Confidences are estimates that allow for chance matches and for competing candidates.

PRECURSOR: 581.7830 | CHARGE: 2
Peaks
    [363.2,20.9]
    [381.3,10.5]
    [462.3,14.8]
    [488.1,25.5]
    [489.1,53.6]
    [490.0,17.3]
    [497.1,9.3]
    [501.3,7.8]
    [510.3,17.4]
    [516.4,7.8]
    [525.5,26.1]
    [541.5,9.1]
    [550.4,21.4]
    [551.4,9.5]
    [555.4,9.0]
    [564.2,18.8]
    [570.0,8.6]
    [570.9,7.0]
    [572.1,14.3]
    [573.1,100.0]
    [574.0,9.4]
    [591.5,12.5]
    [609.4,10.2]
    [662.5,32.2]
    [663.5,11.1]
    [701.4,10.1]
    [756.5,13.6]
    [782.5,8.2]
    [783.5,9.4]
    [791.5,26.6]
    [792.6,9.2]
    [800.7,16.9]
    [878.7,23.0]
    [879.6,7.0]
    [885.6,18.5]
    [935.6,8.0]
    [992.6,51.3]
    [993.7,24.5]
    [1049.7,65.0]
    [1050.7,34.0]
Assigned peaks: y3 +SEK (363.2), y4 +V (462.3), y5 +E (591.5), y6 +A (662.5), y7 +E (791.5), y8 +S (878.7), y9 +G (935.6), y10 +G (992.6), y10(2+) (497.1), y11 +G (1049.7), y11(2+) (525.5), b6 (501.3), b8 +AE (701.4), b9 +V (800.7), y11-H2O(2+) (516.4), b9-H2O (782.5), p-H2O(2+) (573.1), y6 isotope (663.5), y7 isotope (792.6), y8 isotope (879.6), y10 isotope (993.7), y11 isotope (1050.7)
ID: IGGGSEAEVSEK, probability 0.99
Mods: none
Chemical formula: C47H79N13O21
Mass error: +0.1 ppm
Share of listed intensity explained: 65%
Bonds covered: 9 of 11
Residues whose order the peaks leave open: S10-K12

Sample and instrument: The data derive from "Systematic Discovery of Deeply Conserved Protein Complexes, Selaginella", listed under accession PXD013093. Sample: Selaginella moellendorffii. Protein digestion was performed with trypsin. Instrument | Orbitrap Fusion Lumos. MS2 resolution: low (0.5 m/z tolerance).